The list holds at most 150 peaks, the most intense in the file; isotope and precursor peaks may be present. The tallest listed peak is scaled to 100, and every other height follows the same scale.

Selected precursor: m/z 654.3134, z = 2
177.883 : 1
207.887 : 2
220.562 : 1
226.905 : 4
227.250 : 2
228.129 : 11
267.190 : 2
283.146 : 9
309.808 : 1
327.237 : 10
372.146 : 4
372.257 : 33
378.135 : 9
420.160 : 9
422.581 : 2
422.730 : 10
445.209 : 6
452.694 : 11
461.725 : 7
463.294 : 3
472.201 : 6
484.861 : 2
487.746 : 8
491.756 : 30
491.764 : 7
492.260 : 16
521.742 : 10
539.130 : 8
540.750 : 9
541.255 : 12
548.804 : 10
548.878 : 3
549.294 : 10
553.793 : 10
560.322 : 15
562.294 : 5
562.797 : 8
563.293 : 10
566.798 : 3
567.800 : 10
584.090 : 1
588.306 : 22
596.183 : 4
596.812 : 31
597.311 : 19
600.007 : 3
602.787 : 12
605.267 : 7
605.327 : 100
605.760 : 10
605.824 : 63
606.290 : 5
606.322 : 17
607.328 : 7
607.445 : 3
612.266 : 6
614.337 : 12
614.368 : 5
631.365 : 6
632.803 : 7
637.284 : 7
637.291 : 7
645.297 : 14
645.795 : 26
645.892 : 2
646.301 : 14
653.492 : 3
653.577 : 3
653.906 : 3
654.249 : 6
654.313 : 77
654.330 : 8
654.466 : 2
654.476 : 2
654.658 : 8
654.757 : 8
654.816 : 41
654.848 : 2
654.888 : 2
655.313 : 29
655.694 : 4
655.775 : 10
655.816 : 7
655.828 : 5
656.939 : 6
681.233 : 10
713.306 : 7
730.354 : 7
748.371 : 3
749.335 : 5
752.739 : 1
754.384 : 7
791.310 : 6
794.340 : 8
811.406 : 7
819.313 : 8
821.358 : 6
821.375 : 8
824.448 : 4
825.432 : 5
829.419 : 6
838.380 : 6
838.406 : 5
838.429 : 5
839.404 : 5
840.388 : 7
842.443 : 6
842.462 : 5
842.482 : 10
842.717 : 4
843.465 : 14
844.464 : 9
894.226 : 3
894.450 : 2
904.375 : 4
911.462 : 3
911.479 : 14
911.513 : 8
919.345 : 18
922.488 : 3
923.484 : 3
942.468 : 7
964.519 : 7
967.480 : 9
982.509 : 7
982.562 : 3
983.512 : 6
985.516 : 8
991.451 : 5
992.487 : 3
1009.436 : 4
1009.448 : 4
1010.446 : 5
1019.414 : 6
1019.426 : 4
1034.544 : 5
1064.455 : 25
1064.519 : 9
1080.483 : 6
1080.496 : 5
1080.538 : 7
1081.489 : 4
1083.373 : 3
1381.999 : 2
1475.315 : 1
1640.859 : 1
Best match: NLAS[+79.9663]PNC[+57.0215]VKPK (0.99)
Modifications: phosphorylation on S4 and carbamidomethylation on C7
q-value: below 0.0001
Protein match: E3 ubiquitin-protein ligase Praja-1 (PJA1, Q8NG27)
Assignments: 605.327 precursor-H3PO4²⁺; 654.313 precursor²⁺; 605.824 precursor-H3PO4²⁺ M+1; 372.257 y3; 645.795 precursor-NH3²⁺; 1064.455 b9; 919.345 b8-NH3; 606.322 precursor-H3PO4²⁺ M+2; 645.297 precursor-H2O²⁺; 911.479 y8-H3PO4; 646.301 precursor-NH3²⁺ M+1; 614.337 y5-NH3; 540.750 y9²⁺; 539.130 internal-S[+79.9663]PNC[+57.0215]; 491.764 y9-H3PO4²⁺; 982.509 y9-H3PO4; 983.512 y9-H3PO4 M+1; 838.380 b8-H3PO4; 631.365 y5; 991.451 y8-H2O; 1080.496 y9; 825.432 y7-NH3; 842.462 y7; 1009.448 y8

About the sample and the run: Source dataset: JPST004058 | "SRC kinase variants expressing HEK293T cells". Material from Homo sapiens was analysed. The sample: strain: HEK293T; material: cell lysate; extract: TiO2 phosphopeptide enrichment. The proteins underwent trypsin digestion.